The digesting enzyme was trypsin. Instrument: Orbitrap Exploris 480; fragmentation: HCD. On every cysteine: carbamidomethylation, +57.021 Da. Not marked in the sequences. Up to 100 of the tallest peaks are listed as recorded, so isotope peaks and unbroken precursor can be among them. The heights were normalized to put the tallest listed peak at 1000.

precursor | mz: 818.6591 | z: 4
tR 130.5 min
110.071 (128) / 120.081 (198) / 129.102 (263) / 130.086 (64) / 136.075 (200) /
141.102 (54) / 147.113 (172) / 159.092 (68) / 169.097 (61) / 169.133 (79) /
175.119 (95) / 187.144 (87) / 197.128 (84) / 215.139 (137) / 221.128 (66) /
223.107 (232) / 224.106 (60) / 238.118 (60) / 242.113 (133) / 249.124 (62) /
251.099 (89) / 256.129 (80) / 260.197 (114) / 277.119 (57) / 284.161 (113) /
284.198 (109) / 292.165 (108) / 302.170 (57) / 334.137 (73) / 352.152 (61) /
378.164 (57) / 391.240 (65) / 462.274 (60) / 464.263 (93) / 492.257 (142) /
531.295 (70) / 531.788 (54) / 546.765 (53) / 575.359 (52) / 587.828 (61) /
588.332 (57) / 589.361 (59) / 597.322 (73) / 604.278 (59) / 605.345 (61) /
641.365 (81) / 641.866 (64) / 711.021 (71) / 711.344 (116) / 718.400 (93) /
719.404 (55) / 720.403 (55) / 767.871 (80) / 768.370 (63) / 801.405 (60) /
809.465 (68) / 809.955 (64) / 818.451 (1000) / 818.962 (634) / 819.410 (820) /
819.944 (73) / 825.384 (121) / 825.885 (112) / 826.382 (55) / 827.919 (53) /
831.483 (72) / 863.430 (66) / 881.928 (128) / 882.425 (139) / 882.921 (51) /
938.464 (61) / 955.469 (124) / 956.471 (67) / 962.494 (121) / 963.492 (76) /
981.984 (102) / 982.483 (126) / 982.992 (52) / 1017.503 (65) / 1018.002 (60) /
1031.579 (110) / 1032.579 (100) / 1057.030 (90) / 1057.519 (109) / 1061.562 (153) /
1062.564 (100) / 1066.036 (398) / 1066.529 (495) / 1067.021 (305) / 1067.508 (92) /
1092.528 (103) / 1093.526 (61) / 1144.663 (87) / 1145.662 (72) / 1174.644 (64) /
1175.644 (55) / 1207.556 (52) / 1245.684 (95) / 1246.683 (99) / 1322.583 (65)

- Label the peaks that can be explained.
  y1 +R = 175.119, y10 = 955.469, y11 +H = 1092.528, y11^2 = 546.765, y12 +D = 1207.556, y12^2 = 604.278, y13 +D = 1322.583, y15^2 +LV = 767.871, y16^2 +D = 825.384, y17^2 +L = 881.928, y18^2 +I = 938.464, y19^2 +S = 981.984, y20^2 +A = 1017.503, y21^2 +P = 1066.036, y21^3 = 711.021, b2 +SY = 251.099, b3 +T = 352.152, y21-H2O^2 = 1057.030, b3-H2O = 334.137, a2 = 223.107, internal PAS-H2O = 238.118, internal PAS = 256.129, internal LST-H2O = 284.161, internal LST = 302.170, internal TFE = 378.164, internal PASILD = 597.322, H immonium = 110.071, F immonium = 120.081, Y immonium = 136.075, y15^2 13C = 768.370, y16^2 13C = 825.885, y16^2 13C2 = 826.382, y17^2 13C = 882.425, y17^2 13C2 = 882.921, y10 13C = 956.471, y19^2 13C = 982.483, y19^2 13C2 = 982.992, y20^2 13C = 1018.002, y21^2 13C = 1066.529, y21^2 13C2 = 1067.021, y11 13C = 1093.526

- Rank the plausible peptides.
  1) SYTFELSTLVPASILDLVDDHHGSGGGQTVR - confident, 99%

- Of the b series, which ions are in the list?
  b2 and b3.

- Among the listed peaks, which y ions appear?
  y1, y10, y11, y12, y13, y15, y16, y17, y18, y19, y20 and y21.

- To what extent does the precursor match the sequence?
  The computed m/z is 818.6612; the error is therefore -2.6 ppm.

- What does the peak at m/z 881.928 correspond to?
  The identity of the m/z 881.928 peak is y17^2: the last 17 residues (LDLVDDHHGSGGGQTVR), charge 2+.